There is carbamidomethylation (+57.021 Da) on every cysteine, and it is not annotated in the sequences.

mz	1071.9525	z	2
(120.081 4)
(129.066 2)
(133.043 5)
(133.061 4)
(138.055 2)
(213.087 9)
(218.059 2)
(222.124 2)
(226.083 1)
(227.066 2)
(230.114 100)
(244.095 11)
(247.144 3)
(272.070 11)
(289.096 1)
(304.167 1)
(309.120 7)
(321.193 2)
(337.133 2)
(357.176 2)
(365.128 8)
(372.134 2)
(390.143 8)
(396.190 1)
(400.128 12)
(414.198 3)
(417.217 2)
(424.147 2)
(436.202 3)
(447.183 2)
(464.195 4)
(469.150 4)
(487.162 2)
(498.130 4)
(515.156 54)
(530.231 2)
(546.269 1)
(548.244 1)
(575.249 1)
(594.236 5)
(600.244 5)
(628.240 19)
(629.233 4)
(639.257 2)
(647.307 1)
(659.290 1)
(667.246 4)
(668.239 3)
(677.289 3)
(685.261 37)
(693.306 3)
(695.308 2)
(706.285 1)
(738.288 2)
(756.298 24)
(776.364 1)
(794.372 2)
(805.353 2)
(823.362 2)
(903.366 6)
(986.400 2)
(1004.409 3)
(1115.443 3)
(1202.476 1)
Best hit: [Gln->pyro-Glu]-QCQDLGAFTESMVVFGCPN
Match confidence: confident, 99%
Molecular formula: C91H135N23O31S3
Precursor mass error: +2.2 ppm
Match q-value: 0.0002
Taxon: Homo sapiens
Precursor neutral mass: 2141.890 Da
Peak labels:
(120.081 4) "immonium F"
(129.066 2) "GA internal"
(133.043 5) "immonium C(cam)"
(133.061 4) "y1"
(138.055 2) "?"
(213.087 9) "y2-NH3"
(218.059 2) "GC internal"
(222.124 2) "?"
(226.083 1) "?"
(227.066 2) "?"
(230.114 100) "y2"
(244.095 11) "QD internal"
(247.144 3) "VF internal"
(272.070 11) "b2"
(289.096 1) "CQ internal"
(304.167 1) "VFG internal"
(309.120 7) "?"
(321.193 2) "?"
(337.133 2) "?"
(357.176 2) "QDL internal"
(365.128 8) "FGC internal"
(372.134 2) "a3"
(390.143 8) "y3"
(396.190 1) "?"
(400.128 12) "b3"
(414.198 3) "QDLG internal"
(417.217 2) "SMVV internal"
(424.147 2) "?"
(436.202 3) "?"
(447.183 2) "?"
(464.195 4) "VFGC internal"
(469.150 4) "?"
(487.162 2) "a4"
(498.130 4) "b4-NH3"
(515.156 54) "b4"
(530.231 2) "?"
(546.269 1) "?"
(548.244 1) "?"
(575.249 1) "?"
(594.236 5) "y5"
(600.244 5) "a5"
(628.240 19) "b5"
(629.233 4) "?"
(639.257 2) "?"
(647.307 1) "?"
(659.290 1) "?"
(667.246 4) "b6-H2O"
(668.239 3) "b6-NH3"
(677.289 3) "?"
(685.261 37) "b6"
(693.306 3) "y6"
(695.308 2) "?"
(706.285 1) "?"
(738.288 2) "b7-H2O"
(756.298 24) "b7"
(776.364 1) "?"
(794.372 2) "?"
(805.353 2) "?"
(823.362 2) "?"
(903.366 6) "b8"
(986.400 2) "b9-H2O"
(1004.409 3) "b9"
(1115.443 3) "b10-H2O"
(1202.476 1) "b11-H2O"

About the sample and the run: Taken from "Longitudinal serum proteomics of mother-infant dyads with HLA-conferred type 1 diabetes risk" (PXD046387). Taxon: Homo sapiens. Recorded for this sample: material: serum; clinical group: HLA-conferred type 1 diabetes risk. Digestion: trypsin. The peptide ions were fragmented by HCD; the mass spectrometer was Q Exactive HF.